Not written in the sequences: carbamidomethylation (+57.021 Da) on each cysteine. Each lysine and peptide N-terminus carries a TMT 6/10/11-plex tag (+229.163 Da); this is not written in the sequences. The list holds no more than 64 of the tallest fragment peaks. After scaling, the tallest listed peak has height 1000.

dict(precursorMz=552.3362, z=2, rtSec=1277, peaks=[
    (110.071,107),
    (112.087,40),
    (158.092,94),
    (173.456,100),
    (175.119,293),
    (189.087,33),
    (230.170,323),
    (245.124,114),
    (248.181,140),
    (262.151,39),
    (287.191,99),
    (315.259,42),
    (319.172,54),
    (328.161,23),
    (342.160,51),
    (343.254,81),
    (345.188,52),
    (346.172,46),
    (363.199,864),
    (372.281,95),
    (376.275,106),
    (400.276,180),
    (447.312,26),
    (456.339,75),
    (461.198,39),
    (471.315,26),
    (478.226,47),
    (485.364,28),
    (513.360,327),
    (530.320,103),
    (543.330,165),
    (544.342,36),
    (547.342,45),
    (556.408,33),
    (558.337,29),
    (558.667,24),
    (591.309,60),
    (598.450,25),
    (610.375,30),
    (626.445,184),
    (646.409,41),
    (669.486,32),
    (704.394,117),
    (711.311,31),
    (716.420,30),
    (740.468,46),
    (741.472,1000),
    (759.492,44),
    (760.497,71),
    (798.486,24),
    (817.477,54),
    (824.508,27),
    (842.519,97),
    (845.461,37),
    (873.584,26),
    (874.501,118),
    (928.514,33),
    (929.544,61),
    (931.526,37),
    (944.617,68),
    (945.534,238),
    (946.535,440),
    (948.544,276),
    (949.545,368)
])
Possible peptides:
* GLLLDTSR [weak, 50%]
* GILIDTSR [weak, 50%]
Mass alone cannot separate the I and L versions.
Observed mass: 1102.658 Da
Identified fragments under the best match: 112.087 (R-NH3 immonium), 158.092 (y1-NH3), 175.119 (y1), 189.087 (int. TS), 230.170 (cleaved tag), 245.124 (y2-NH3), 262.151 (y2), 287.191 (b1), 345.188 (y3-H2O), 346.172 (y3-NH3), 363.199 (y3), 372.281 (a2), 400.276 (b2), 461.198 (y4-NH3), 478.226 (y4), 485.364 (a3), 513.360 (b3), 543.330 (p-H2O 2+), 591.309 (y5), 598.450 (a4), 626.445 (b4), 704.394 (y6), 741.472 (b5), 817.477 (y7), 824.508 (b6-H2O), 842.519 (b6), 929.544 (b7)

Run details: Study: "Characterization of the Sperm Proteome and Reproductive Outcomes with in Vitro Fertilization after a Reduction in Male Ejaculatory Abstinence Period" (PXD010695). The sample material stems from Homo sapiens. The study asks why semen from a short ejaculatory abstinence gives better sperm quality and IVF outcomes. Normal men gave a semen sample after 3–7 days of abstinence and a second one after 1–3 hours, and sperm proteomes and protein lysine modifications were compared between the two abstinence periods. Sample conditions: material: sperm from semen; clinical group: normal. Cleavage enzyme: trypsin. Fragmentation by HCD; spectra measured on Orbitrap Fusion.